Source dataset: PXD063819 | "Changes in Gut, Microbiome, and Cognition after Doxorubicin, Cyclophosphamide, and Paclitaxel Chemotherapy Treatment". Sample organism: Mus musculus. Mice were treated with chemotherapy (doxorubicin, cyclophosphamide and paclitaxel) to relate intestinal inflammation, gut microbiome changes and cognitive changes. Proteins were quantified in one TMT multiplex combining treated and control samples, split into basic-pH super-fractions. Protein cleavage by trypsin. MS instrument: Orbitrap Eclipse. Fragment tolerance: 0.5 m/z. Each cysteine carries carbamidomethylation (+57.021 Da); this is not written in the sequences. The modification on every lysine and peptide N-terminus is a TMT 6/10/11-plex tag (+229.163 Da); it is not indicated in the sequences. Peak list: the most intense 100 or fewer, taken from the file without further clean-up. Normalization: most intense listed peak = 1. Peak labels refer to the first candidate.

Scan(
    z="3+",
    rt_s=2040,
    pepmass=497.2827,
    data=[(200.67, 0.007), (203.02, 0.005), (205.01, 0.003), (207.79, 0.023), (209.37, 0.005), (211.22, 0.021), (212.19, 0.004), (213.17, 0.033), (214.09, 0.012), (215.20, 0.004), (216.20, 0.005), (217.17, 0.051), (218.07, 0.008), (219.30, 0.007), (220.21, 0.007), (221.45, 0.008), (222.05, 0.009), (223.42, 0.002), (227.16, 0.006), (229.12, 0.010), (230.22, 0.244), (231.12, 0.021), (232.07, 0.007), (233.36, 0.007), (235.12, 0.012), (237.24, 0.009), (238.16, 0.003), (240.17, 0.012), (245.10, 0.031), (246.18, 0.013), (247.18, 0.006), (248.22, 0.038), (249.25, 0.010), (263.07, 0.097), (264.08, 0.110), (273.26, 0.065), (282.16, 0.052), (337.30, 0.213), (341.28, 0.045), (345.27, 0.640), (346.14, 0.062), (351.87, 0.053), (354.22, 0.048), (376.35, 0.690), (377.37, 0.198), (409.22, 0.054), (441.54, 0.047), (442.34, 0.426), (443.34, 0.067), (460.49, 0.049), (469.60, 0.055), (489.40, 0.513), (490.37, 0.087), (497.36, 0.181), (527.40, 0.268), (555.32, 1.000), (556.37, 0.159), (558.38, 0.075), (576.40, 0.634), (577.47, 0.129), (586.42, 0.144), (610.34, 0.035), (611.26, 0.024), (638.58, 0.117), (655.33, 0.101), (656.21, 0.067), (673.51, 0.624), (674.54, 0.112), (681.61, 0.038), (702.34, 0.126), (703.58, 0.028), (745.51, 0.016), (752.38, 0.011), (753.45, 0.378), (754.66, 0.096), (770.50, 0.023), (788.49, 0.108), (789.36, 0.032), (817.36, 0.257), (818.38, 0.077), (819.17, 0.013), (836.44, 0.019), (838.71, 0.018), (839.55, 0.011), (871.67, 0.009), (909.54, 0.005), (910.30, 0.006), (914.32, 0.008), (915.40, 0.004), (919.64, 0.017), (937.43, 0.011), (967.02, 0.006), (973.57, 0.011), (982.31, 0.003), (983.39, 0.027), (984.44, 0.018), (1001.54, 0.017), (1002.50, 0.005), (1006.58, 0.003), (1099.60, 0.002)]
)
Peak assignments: 376.35 is y1, 489.40 is y2, 576.40 is y3, 673.51 is y4, 337.30 is y4 2+, 788.49 is y5, 345.27 is b1, 442.34 is b2, 555.32 is b3, 702.34 is b4, 351.87 is b4 2+, 817.36 is b5, 409.22 is b5 2+, 558.38 is y3-H2O, 770.50 is y5-H2O, 527.40 is a3, 377.37 is y1 13C, 443.34 is b2 13C, 490.37 is y2 13C, 556.37 is b3 13C, 577.47 is y3 13C, 674.54 is y4 13C, 789.36 is y5 13C, 818.38 is b5 13C
Putative peptide: DPLM[Oxidation]DPSLK
P(correct): 0.99
Runners-up: none
PTMs: oxidation on M4 | Chemical formula: C60[13C]8H114N12[15N]2O20S | Monoisotopic mass: 1488.8264 Da | Mass error: -0.1 ppm | Matched intensity: 71% | Bonds covered: 8 of 8 | Order not fixed by the main ion series: none